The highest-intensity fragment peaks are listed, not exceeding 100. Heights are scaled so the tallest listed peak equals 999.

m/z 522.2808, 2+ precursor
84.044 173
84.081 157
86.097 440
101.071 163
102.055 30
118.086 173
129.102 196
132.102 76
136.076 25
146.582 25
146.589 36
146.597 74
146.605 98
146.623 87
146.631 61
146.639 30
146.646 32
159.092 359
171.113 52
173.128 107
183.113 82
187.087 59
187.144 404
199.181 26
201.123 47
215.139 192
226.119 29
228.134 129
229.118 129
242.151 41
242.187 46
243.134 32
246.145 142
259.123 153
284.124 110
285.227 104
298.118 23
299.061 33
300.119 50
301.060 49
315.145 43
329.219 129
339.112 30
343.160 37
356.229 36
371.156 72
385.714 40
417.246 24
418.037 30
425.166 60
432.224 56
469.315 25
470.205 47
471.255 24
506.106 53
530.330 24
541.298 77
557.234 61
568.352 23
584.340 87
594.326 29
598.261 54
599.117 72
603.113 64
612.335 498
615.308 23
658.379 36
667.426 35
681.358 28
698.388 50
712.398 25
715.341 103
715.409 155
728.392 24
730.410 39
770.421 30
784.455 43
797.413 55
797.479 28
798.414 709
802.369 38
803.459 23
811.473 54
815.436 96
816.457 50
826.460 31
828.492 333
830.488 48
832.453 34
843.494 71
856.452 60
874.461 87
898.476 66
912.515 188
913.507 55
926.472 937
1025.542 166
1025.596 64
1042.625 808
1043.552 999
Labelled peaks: 118.086 = y1, 246.145 = y2, 432.224 = y3, 715.341 = y6, 802.369 = y7, 242.187 = b2, 329.219 = b3, 541.298 = b5, 612.335 = b6, 798.414 = b7, 926.472 = b8, 228.134 = y2-H2O, 229.118 = y2-NH3, 594.326 = b6-H2O, 584.340 = a6, 770.421 = a7, 898.476 = a8, 1043.552 = p, 284.124 = internal PDA, 300.119 = internal SPD, 371.156 = internal SPDA, 470.205 = internal PDAW, 598.261 = internal PDAWQ, 84.044 = Q-NH3 immonium, 84.081 = K-NH3 immonium, 86.097 = L/I immonium, 101.071 = Q immonium, 159.092 = W immonium
Potential peptides:
* KISPDAWQV	very strong, 99%
Molecular formula: C48H74N12O14 | Calculated mass: 1042.5447 Da | Precursor mass error: +2.2 ppm | Share of listed intensity explained: 52% | Cleavages seen: 6 of 8 | From protein: Exportin-T (XPOT, O43592) | Residues: 29-37 | Organism: Homo sapiens | Observed mass: 1042.547 Da | Residues whose order the peaks leave open: K1-I2, P4-D5

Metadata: Sample source (organism): Homo sapiens. Experimental condition: run type: fraction series; strain: SK-N-MC expressing HLA-A*02:01; material: cells; health: Ewing sarcoma; treatment: untreated; extract: HLA class I peptides (bb7.2 immunoprecipitation); fraction: 1. Digestion: none; peptides measured without protease treatment. These spectra were measured on Orbitrap Fusion.